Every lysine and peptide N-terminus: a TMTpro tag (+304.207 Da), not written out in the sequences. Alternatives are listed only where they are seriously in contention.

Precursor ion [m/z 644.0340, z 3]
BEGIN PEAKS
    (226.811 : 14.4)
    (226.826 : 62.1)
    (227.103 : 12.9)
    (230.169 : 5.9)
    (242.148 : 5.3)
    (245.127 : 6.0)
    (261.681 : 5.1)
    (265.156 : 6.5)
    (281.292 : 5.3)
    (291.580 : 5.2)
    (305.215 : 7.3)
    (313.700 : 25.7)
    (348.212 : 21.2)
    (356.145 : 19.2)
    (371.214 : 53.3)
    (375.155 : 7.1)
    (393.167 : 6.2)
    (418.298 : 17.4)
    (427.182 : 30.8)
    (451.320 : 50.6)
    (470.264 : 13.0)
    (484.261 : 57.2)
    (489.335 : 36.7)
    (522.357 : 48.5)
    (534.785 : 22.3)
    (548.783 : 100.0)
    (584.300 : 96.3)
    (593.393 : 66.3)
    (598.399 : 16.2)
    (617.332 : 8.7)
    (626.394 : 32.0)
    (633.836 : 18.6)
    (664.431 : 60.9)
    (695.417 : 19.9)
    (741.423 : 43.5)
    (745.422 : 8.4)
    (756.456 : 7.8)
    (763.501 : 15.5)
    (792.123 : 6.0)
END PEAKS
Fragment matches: y1 (451.320); y2 (522.357); y2 2+ (261.681); y3 (593.393); y4 (664.431); y5 (763.501); b1 (418.298); b2 (489.335); b3 (626.394); b3 2+ (313.700); b4 (741.423); b4 2+ (371.214); b6 2+ (484.261); b7 2+ (548.783); b8 2+ (584.300); b9 2+ (633.836); a3 (598.399); PE internal (227.103); AVA internal (242.148); PEE internal (356.145); PEEA internal (427.182); cleaved tag (305.215)
First choice: LAHS(+27.99)PEEAVAAAK (confidence 0.90)
Elemental formula: C73[13C]14H142N18[15N]4O26; Precursor mass error: -0.8 ppm; Precursor neutral mass: 1929.080 Da

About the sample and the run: Peptides were generated by digestion with trypsin. The experiment used Orbitrap Fusion Lumos as its mass spectrometer.